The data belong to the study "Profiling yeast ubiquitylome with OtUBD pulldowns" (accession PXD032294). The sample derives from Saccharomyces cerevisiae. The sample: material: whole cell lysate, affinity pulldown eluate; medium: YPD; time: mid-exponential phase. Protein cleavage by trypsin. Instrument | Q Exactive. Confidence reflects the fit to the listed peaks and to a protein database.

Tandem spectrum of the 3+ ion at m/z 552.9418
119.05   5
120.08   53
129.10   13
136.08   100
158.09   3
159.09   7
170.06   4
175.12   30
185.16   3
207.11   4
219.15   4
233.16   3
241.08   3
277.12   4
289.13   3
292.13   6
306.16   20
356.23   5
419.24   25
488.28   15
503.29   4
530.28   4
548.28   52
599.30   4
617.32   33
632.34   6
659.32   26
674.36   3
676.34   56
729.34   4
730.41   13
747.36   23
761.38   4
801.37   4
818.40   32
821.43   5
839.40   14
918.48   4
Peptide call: KNIFEDAYQEIMR - 99%
Modified residues: none
Formula: C73H113N19O23S
Error: +3.5 ppm
Cleavages seen: 10 of 12
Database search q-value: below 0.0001
Protein match: E3 ubiquitin-protein ligase RSP5 (RSP5, P39940)
Protein positions: 462-474
Stretches of unproven order: K1-I3
What each peak is:
119.05   5 "none"
120.08   53 "Imm-F"
129.10   13 "none"
136.08   100 "Imm-Y"
158.09   3 "y1-NH3"
159.09   7 "none"
170.06   4 "none"
175.12   30 "y1"
185.16   3 "none"
207.11   4 "none"
219.15   4 "none"
233.16   3 "none"
241.08   3 "none"
277.12   4 "internal FE"
289.13   3 "y2-NH3"
292.13   6 "internal YQ"
306.16   20 "y2"
356.23   5 "b3"
419.24   25 "y3"
488.28   15 "none"
503.29   4 "b4"
530.28   4 "y4-H2O"
548.28   52 "y4"
599.30   4 "none"
617.32   33 "none"
632.34   6 "b5"
659.32   26 "y5-NH3"
674.36   3 "none"
676.34   56 "y5"
729.34   4 "none"
730.41   13 "none"
747.36   23 "b6"
761.38   4 "none"
801.37   4 "b7-NH3"
818.40   32 "b7"
821.43   5 "none"
839.40   14 "y6"
918.48   4 "none"